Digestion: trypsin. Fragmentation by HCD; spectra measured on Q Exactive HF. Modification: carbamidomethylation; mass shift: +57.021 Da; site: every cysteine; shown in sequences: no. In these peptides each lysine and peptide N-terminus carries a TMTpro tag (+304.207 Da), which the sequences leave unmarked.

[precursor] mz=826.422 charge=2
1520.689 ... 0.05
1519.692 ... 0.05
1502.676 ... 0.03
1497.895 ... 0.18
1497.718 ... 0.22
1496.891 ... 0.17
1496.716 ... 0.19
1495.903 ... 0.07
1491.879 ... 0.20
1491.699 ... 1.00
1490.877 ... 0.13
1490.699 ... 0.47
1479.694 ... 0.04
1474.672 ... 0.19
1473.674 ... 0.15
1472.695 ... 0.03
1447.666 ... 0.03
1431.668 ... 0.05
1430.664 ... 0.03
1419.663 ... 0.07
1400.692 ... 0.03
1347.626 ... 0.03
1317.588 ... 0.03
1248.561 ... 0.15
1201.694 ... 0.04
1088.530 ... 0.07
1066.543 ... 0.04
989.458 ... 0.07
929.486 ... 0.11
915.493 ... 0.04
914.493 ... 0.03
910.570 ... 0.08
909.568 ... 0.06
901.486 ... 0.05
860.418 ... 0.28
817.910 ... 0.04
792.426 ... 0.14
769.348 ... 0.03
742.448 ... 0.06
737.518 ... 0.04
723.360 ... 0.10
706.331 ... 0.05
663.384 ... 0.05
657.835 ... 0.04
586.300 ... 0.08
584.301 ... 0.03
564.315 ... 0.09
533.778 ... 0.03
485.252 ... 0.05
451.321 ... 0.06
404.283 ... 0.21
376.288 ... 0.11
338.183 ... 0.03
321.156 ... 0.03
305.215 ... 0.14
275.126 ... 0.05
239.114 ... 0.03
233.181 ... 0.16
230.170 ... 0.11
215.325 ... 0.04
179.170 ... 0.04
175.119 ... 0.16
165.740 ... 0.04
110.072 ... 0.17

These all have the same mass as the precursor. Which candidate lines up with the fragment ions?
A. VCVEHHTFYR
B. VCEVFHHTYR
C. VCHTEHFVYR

Candidate A, VCVEHHTFYR. Compare the matched b and y ions: 18 for A, 9 for B and 7 for C.

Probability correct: 0.99
Identified fragments: y6 at 860.418, b1 at 404.283, immonium H at 110.072, y1 at 175.119, y9 at 1248.561, whole tag at 305.215, b4 at 792.426, b5 at 929.486, a1 at 376.288, y5 at 723.360, b2 at 564.315, y4 at 586.300, y7 at 989.458, y8 at 1088.530, y3 at 485.252, y5-NH3 at 706.331, a5 at 901.486, b3 at 663.384, prec-NH3++ at 817.910, b6 at 1066.543, b8++ at 657.835, b7++ at 584.301, b6++ at 533.778, y2 at 338.183, y2-NH3 at 321.156